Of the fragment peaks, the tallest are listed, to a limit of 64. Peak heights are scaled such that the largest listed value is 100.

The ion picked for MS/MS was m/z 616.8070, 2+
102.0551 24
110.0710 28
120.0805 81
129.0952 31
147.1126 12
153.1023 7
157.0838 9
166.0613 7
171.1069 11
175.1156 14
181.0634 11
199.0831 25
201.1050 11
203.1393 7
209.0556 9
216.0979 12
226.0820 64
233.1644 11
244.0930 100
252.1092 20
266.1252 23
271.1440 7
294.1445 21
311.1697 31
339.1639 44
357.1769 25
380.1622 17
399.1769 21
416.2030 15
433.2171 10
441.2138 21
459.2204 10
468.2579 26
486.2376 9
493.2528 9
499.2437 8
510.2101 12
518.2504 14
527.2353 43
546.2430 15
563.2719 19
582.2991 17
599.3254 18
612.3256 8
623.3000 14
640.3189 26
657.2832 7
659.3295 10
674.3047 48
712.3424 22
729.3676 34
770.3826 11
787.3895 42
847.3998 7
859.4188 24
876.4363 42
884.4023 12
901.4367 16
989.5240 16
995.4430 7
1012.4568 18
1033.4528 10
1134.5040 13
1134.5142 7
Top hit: ENLFFNHQLA - confident
PTMs: none
Cleavages seen: 6 of 9
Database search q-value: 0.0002
Peak identities:
102.0551: a1
110.0710: imm H
120.0805: imm F
203.1393: y2
216.0979: a2
226.0820: b2-H2O
244.0930: b2
252.1092: int(NH)
266.1252: int(HQ)
339.1639: b3-H2O
357.1769: b3
399.1769: int(FNH)
468.2579: y4
486.2376: b4-H2O
493.2528: int(NHQL)
527.2353: int(FNHQ)
546.2430: int(FFNH)
563.2719: b9-H2O++
582.2991: y5
712.3424: y6-NH3
729.3676: y6
876.4363: y7
884.4023: b7-H2O
989.5240: y8
1012.4568: b8-H2O

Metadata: The proteins had been digested by trypsin.